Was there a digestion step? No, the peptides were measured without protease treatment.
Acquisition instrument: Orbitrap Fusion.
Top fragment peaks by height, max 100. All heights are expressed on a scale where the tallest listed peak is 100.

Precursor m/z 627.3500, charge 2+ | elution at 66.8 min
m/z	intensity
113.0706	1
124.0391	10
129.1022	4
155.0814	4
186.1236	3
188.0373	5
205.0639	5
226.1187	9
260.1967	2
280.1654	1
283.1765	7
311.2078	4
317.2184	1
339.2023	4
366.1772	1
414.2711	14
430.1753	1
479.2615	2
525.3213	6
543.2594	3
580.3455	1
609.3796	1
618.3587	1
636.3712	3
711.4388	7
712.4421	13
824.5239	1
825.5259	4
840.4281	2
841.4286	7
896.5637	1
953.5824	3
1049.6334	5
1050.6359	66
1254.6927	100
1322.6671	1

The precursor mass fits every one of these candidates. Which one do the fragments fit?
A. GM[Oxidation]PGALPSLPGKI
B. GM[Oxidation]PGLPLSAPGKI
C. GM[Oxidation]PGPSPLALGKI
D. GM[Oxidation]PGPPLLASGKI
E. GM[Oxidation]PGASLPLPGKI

A = GM[Oxidation]PGALPSLPGKI. Matches (b and y ions) = 11 for A, 7 for B, 5 for C, 5 for D and 9 for E.

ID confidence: 99%
Labelled peaks: {"205.0639": "b2", "260.1967": "y2", "317.2184": "y3", "366.1772": "b5-CH4SO", "414.2711": "y4", "430.1753": "b5", "479.2615": "b6-CH4SO", "525.3213": "y11++", "543.2594": "b6", "711.4388": "y7", "824.5239": "y8", "840.4281": "b9", "1049.6334": "y11"}